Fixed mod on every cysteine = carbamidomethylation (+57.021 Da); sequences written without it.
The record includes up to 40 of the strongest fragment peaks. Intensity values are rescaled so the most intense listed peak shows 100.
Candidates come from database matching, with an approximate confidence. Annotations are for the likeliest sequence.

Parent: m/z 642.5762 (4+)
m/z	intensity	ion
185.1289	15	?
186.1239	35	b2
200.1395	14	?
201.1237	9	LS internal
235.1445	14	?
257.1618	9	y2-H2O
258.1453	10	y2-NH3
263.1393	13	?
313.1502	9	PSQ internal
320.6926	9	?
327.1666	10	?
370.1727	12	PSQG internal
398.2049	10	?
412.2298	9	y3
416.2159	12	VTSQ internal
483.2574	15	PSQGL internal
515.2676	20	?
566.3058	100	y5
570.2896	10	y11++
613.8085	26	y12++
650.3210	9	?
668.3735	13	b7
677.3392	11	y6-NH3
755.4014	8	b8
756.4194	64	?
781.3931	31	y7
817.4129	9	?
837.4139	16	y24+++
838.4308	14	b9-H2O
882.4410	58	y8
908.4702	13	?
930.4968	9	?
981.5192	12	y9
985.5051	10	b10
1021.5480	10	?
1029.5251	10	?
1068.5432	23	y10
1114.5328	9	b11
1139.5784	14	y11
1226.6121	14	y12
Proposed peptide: GKPSQGLSTEENLSASVTSQPGHQK, near certain, 99%
Molecular formula: C106H175N33O41 | Calculated mass: 2566.2623 Da | Intensity explained: 68% | Protein match: Transmembrane anterior posterior transformation protein 1 (Tapt1, Q4VBD2) | Location: 484-508 | Protein's organism: Mus musculus | Observed mass: 2566.276 Da | Order not fixed by the main ion series: P3-L7, T9-E10, N12-L13, S19-Q20, P21-G22, H23-K25

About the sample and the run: The sample originates from Mus musculus. Digestion was done with trypsin. Ion dissociation was performed by HCD.